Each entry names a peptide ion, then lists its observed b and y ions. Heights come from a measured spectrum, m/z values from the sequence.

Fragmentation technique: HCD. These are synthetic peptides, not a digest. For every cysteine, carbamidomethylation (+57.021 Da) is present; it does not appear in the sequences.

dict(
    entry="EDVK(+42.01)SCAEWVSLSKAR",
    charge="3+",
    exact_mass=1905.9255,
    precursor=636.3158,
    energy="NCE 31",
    mz_array=[175.1190, 245.0768, 246.1561, 331.2032, 374.2510, 380.7374, 461.2831, 473.7771, 538.2984, 573.8170, 574.3671, 653.8323, 661.3992, 697.3483, 760.4676, 782.4011, 831.9352, 946.5469, 961.3931, 1075.5895, 1146.6266, 1306.6572, 1393.6892],
    intensity_array=[4, 20, 3, 6, 6, 6, 16, 6, 3, 9, 9, 23, 71, 100, 35, 48, 11, 30, 3, 18, 17, 3, 3],
    label=["y1", "b2", "y2", "y6++", "y3", "y7++", "y4", "y8++", "y9++", "y10++", "y5", "y11++", "y6", "y12++", "y7", "y13++", "y14++", "y8", "b8", "y9", "y10", "y11", "y12"]
)

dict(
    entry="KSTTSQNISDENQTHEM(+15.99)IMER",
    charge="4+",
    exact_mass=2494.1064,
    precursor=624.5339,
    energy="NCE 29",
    mz_array=[175.1190, 304.1616, 374.1852, 418.2296, 430.7273, 474.2433, 481.2151, 505.2617, 531.7390, 545.8961, 583.5908, 595.7682, 633.3203, 652.7897, 653.2995, 695.3215, 717.3110, 731.3246, 747.3632, 774.8245, 818.3405, 824.3641, 860.4472, 874.8826, 931.9040, 961.4230, 1062.4707],
    intensity_array=[3, 2, 9, 4, 3, 4, 2, 5, 2, 1, 2, 2, 14, 8, 5, 5, 14, 4, 43, 29, 100, 5, 5, 7, 5, 7, 5],
    label=["y1", "y2", "b7++", "b4", "b8++", "b9++", "y7++", "b5", "y8++", "y13+++", "y14+++", "y9++", "b6", "y10++", "b12++", "y5", "y11++", "b19+++", "b7", "y12++", "y13++", "y6", "b8", "y14++", "y15++", "y7", "y8"]
)

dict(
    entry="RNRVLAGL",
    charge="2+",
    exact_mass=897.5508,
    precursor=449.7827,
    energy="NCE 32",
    mz_array=[132.1019, 189.1234, 260.1605, 263.6641, 320.2061, 355.7246, 373.2445, 384.2354, 427.2524, 526.3209, 639.4049, 710.4420, 742.4570, 767.4635],
    intensity_array=[59, 100, 24, 28, 54, 45, 4, 37, 5, 6, 9, 4, 6, 4],
    label=["y1", "y2", "y3", "b4++", "b5++", "b6++", "y4", "b7++", "b3", "b4", "b5", "b6", "y7", "b7"]
)

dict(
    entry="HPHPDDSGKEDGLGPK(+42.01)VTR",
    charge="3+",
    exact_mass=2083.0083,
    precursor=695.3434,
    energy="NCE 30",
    mz_array=[235.1190, 321.7003, 350.2110, 372.1779, 608.2549, 642.3933, 693.3728, 699.2845, 699.4148, 750.8863, 843.3380, 856.9261, 869.5203, 925.4556, 984.5472, 1113.5898],
    intensity_array=[100, 4, 5, 3, 5, 17, 4, 4, 43, 3, 4, 56, 24, 33, 16, 15],
    label=["b2", "y5++", "y6++", "b3", "b11++", "y5", "y13++", "b6", "y6", "y14++", "b8", "y16++", "y8", "y17++", "y9", "y10"]
)